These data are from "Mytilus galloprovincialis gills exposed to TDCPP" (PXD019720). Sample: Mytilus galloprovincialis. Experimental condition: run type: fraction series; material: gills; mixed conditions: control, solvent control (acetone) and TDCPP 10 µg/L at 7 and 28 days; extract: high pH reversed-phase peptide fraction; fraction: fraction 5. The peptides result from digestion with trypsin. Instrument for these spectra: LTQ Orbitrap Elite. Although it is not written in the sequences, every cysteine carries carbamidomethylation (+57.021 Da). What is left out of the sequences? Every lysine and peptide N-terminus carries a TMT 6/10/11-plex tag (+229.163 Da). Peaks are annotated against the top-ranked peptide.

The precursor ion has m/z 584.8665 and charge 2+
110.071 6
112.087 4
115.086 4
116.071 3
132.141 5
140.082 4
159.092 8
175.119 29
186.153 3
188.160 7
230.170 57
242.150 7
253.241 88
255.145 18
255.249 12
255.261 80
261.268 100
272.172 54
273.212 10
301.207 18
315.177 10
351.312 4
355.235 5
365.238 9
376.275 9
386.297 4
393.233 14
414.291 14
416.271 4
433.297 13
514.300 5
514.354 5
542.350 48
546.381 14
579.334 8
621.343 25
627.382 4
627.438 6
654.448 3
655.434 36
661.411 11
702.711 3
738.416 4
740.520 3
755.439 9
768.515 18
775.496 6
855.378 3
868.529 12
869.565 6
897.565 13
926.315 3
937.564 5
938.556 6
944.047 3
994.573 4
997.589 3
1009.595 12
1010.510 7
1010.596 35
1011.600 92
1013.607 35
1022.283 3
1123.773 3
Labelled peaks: y1 at 175.119, y2 at 272.172, y4 at 514.300, y5 at 627.382, y6 at 755.439, y7 at 868.529, b1 at 301.207, b2 at 414.291, b3 at 542.350, b4 at 655.434, b5 at 768.515, b6 at 897.565, y2-NH3 at 255.145, y6-NH3 at 738.416, a1 at 273.212, a2 at 386.297, a3 at 514.354, a4 at 627.438, a5 at 740.520, a6 at 869.565, IQI internal at 355.235, immonium R-NH3 at 112.087, intact tag at 230.170
Shortlist:
1. AIQILEPR [99%]
Modifications: only the fixed ones
Elemental formula: C50[13C]4H94N13[15N]O14
Error: +0.5 ppm
Cleavages seen: 7 of 7
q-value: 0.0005
Protein match: DUF4476 domain-containing protein (MGAL_10B066560, A0A8B6H7A5)
Residues: 60-67
Neutral mass: 1167.718 Da
Order not shown by the fragments: none